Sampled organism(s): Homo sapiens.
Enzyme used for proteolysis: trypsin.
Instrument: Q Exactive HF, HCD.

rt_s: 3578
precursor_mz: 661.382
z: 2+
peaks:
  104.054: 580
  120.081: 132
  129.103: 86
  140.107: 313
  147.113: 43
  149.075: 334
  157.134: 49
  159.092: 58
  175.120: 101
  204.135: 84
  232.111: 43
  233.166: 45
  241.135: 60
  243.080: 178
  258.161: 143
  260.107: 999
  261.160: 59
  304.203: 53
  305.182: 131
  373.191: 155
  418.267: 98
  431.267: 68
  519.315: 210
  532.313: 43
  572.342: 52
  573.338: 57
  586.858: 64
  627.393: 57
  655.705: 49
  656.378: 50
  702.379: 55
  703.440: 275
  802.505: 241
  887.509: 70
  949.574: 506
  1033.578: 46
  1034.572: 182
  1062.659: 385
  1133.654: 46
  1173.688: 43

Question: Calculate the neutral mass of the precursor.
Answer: The expression (m/z − 1.00728) × 2 evaluates to 1320.749 Da.

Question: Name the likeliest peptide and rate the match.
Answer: MQIFVK[Propionyl]TLTGK
Posterior probability: 0.90

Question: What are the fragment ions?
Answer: 104.054 is M immonium | 120.081 is F immonium | 129.103 is y1-H2O | 147.113 is y1 | 204.135 is y2 | 232.111 is a2 | 233.166 is internal IF-CO | 243.080 is b2-NH3 | 260.107 is b2 | 261.160 is internal IF | 305.182 is y3 | 373.191 is b3 | 418.267 is y4 | 431.267 is internal FVK[Propionyl] | 519.315 is y5 | 532.313 is internal FVK[Propionyl]T | 586.858 is y10-H2O++ | 703.440 is y6 | 802.505 is y7 | 949.574 is y8 | 1062.659 is y9 | 1173.688 is y10-NH3

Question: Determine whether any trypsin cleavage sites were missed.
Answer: There are none.